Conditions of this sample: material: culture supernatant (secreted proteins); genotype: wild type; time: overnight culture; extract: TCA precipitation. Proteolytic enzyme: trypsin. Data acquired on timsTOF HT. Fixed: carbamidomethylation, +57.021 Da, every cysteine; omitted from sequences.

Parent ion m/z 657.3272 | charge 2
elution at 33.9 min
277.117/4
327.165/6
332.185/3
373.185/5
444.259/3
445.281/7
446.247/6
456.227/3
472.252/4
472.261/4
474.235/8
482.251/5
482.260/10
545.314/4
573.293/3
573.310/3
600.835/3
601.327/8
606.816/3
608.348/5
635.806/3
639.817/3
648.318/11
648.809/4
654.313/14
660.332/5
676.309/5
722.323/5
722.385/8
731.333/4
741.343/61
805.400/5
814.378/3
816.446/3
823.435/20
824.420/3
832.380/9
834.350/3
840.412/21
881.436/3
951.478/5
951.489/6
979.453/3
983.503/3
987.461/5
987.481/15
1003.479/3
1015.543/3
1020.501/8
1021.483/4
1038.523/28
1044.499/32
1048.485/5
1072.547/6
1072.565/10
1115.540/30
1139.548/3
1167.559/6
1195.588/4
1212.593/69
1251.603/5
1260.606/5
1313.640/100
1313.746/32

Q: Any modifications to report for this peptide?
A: The answer is no.

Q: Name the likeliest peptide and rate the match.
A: TPAGFVSGDFSTK (99%)

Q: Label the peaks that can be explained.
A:
327.17,b4
373.19,int. PAGF
456.23,b5-H2O
472.25,int. PAGFV
474.24,b5
482.26,y4
573.31,b6
648.32,precursor-H2O^2
648.81,precursor-NH3^2
654.31,y6
660.33,b7
741.34,y7
814.38,b9-H2O
832.38,b9
840.41,y8
979.45,b10
987.48,y9
1044.50,y10
1048.49,b11-H2O
1115.54,y11
1212.59,y12
1313.64,precursor

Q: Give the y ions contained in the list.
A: y4, y6, y7, y8, y9, y10, y11 and y12.

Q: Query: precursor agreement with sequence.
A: Taking 657.3222 as the calculated m/z, the error equals +7.5 ppm.